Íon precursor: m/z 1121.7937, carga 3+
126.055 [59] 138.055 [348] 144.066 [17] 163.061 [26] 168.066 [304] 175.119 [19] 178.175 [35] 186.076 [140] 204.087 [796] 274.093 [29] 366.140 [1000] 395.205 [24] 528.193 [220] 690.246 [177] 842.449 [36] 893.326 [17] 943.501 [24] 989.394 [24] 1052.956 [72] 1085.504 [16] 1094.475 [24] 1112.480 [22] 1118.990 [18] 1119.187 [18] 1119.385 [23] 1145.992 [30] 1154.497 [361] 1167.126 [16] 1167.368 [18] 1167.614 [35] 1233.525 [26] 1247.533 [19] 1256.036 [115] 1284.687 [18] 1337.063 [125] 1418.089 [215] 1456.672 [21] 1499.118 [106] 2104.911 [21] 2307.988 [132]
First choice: not identified

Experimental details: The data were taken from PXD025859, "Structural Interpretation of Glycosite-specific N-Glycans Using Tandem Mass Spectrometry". Recorded for this sample: organism: Mus musculus; material: brain; treatment: hexosaminidase. Cleavage enzyme: trypsin. Fragmentation: HCD; instrument: Orbitrap Fusion Lumos.